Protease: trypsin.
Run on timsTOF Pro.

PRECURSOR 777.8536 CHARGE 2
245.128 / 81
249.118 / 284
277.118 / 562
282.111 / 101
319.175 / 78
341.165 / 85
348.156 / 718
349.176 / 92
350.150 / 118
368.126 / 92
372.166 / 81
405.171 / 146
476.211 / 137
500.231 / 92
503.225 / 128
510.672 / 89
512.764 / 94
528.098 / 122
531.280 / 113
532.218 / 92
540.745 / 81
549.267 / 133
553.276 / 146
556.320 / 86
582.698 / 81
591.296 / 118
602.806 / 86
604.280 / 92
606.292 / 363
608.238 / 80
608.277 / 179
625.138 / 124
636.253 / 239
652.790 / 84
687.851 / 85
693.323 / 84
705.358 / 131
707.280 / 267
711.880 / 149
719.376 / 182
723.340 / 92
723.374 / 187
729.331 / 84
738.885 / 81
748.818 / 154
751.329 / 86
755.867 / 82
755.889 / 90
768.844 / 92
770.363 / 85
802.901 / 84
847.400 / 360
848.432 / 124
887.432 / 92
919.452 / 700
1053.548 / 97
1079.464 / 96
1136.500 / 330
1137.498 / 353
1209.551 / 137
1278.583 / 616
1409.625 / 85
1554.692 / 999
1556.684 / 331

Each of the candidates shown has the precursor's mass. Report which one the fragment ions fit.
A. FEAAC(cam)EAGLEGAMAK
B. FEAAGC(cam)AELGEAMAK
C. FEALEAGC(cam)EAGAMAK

Answer: B (FEAAGC(cam)AELGEAMAK). Matches among the b and y ions: 7 for A, 13 for B and 4 for C.

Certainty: 0.99
Peak annotations: 277.118 (b2+), 348.156 (b3+), 476.211 (b5+), 549.267 (y5+), 604.280 (y12++), 606.292 (y6+), 636.253 (b6+), 707.280 (b7+), 719.376 (y7+), 768.844 (precursor-H2O++), 848.432 (y8+), 919.452 (y9+), 1136.500 (y11+), 1137.498 (y11+ M+1), 1278.583 (y13+), 1554.692 (precursor+)